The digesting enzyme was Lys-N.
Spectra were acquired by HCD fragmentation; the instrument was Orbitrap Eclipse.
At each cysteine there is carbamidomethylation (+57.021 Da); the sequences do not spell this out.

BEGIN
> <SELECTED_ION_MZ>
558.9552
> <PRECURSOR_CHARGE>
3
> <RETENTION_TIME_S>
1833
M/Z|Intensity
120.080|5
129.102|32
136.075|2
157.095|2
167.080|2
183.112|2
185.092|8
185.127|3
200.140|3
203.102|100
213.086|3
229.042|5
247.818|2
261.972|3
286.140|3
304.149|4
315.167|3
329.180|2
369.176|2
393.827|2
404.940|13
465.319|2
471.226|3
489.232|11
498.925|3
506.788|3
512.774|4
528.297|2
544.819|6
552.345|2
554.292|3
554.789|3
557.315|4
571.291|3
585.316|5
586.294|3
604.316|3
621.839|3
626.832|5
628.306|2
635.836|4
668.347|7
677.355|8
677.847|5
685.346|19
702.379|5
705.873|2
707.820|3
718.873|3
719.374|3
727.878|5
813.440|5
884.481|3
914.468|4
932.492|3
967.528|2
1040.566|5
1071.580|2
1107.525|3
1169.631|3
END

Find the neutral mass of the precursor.
1673.844 Da, found by subtracting 1.00728 from the m/z and multiplying the difference by 3.

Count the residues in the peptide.
Number of residues: 17.

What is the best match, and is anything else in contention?
KADSSPVKAGVETTTPS (prob. 99%)

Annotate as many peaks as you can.
ion	m/z
b2-NH3	183.112
y2-H2O	185.092
b2	200.140
y2	203.102
y3-H2O	286.140
y3	304.149
b3	315.167
b5-H2O	471.226
b5	489.232
b12^2	585.316
b6	586.294
b13-H2O^2	626.832
b13^2	635.836
b14-H2O^2	677.355
b14-NH3^2	677.847
b7	685.346
b15-H2O^2	727.878
b8	813.440
b9	884.481
b11	1040.566
y11-H2O	1071.580
b12	1169.631

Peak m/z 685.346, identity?
m/z 685.346: b7, the first 7 residues (KADSSPV), charge 1+.